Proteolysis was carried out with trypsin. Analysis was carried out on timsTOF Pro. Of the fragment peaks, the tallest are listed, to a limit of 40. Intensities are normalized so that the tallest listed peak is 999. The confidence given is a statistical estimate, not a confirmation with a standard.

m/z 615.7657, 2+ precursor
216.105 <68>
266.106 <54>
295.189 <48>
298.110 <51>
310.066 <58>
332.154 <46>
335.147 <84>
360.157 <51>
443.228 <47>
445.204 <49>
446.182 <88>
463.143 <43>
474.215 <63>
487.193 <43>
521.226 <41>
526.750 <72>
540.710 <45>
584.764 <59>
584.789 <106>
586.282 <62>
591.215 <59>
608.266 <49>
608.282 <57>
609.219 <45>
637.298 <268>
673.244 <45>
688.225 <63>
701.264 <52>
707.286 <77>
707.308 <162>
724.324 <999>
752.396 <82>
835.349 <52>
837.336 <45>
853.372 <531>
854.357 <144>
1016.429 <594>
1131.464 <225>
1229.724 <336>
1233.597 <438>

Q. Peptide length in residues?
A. Peptide length = 10 residues.

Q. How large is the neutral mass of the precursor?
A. That works out to 1229.517 Da: (m/z − 1.00728) × 2.

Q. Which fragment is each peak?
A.
y(5) 637.298
y(6) +S 724.324
y(7) +E 853.372
y(8) +Y 1016.429
y(9) +D 1131.464
y(6)-NH3 707.308
b(3)-H2O 360.157

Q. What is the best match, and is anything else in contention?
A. VDYESNNDFK
Certainty: 0.99

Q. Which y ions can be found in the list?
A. y5, y6, y7, y8 and y9.

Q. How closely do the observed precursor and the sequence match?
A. Calculated m/z: 615.7673; error: -2.6 ppm.

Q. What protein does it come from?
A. Cytochrome c-type biogenesis protein CcsB (SAMN05444388_11031, A0A1M5SLW5), residues 290 to 299.

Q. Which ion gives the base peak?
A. The peak at m/z 724.324 is y(6): the last 6 residues (SNNDFK), charge 1+.